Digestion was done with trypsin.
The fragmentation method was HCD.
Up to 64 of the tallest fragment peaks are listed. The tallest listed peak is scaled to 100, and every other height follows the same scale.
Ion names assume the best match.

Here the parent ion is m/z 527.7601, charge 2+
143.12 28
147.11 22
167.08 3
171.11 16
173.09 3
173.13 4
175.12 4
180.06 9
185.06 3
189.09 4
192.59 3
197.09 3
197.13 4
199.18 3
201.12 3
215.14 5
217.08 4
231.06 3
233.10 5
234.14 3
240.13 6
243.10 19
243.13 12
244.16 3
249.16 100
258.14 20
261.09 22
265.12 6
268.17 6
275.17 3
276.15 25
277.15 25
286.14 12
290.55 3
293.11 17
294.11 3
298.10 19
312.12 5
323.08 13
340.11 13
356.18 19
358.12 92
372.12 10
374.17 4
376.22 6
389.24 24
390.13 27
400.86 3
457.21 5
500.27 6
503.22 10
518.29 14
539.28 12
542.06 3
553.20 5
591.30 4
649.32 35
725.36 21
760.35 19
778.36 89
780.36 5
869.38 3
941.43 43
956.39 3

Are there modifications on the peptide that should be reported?
No.

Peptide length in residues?
8 residues.

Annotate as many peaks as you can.
147.11 y1 +K | 276.15 y2 +E | 389.24 y3 +I | 518.29 y4 +E | 649.32 y5 +M | 778.36 y6 +E | 941.43 y7 +Y | 277.15 b2 +LY | 258.14 y2-H2O | 500.27 y4-H2O | 760.35 y6-H2O | 249.16 a2 | 215.14 EI-CO internal | 233.10 EM-CO internal | 243.13 EI internal | 261.09 EM internal | 265.12 YE-CO internal | 293.11 YE internal | 372.12 EME-H2O internal | 374.17 MEI internal | 390.13 EME internal | 503.22 EMEI internal | 553.20 YEME internal

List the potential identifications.
LYEMEIEK
Estimated probability: 0.99
Apparently also in the isolation window: DNTWYTGAK (2+), giving 275.17 y3 | 376.22 y4 | 539.28 y5 | 725.36 y6